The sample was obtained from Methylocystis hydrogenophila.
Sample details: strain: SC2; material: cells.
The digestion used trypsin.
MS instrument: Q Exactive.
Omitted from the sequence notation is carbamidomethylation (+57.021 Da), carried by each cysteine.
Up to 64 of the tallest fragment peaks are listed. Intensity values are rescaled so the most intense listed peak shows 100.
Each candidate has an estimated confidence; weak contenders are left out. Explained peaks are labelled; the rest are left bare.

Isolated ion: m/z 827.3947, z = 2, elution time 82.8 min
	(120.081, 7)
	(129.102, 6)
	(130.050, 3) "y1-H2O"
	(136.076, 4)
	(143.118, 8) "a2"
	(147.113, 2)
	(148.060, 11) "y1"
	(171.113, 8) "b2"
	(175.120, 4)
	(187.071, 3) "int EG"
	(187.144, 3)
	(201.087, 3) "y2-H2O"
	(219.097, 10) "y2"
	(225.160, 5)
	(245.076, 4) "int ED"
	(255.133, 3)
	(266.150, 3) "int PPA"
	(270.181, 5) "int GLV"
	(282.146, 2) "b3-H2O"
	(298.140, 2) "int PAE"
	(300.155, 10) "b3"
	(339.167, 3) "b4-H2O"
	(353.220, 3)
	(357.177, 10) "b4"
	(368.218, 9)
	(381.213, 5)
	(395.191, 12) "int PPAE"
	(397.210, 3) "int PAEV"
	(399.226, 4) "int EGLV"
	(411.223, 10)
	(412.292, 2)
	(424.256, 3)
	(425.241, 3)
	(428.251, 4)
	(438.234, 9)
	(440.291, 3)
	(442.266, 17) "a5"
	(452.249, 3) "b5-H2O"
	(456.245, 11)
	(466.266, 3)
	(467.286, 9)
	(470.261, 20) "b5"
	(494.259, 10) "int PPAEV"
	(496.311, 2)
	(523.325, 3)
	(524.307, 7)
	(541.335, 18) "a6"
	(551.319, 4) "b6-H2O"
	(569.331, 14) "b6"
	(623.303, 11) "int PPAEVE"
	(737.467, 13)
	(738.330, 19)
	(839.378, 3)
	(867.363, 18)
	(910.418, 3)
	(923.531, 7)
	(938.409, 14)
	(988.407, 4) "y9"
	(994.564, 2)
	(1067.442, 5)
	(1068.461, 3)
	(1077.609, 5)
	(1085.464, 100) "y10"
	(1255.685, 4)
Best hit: GLEGLVPPAEVEDEAE
Estimated probability: 0.99
Other contenders: -
Mods: none
Molecular formula: C71H112N16O29
Precursor error: -2.0 ppm
Bonds covered: 8 of 15
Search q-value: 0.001
Precursor neutral mass: 1652.775 Da